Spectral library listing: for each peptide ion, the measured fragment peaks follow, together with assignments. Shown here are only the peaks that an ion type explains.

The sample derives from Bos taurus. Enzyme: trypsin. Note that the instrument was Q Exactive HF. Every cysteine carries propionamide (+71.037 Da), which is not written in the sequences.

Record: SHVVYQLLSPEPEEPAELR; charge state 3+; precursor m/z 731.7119
	ion at 157.099, 71 [int SP-CO]
	ion at 175.119, 129 [y1]
	ion at 185.093, 90 [int SP]
	ion at 199.108, 196 [int PE-CO]
	ion at 225.098, 132 [b2]
	ion at 227.103, 518 [int PE]
	ion at 288.203, 162 [y2]
	ion at 292.130, 90 [int YQ]
	ion at 324.168, 214 [b3]
	ion at 356.146, 177 [int EPE]
	ion at 357.683, 136 [b6^2+]
	ion at 405.212, 73 [b7-H2O^2+]
	ion at 414.226, 99 [b7^2+]
	ion at 423.234, 141 [b4]
	ion at 470.740, 469 [y8^2+]
	ion at 583.791, 140 [y10^2+]
	ion at 585.338, 434 [y5]
	ion at 586.306, 124 [b5]
	ion at 696.340, 100 [b6-H2O]
	ion at 714.362, 606 [b6]
	ion at 827.442, 375 [b7]
	ion at 843.434, 93 [y7]
	ion at 923.443, 73 [y8-NH3]
	ion at 940.472, 1000 [y8]
	ion at 1009.548, 74 [b9-H2O]
	ion at 1027.555, 145 [b9]
	ion at 1166.561, 464 [y10]
	ion at 1253.611, 198 [y11]
Confidence: very strong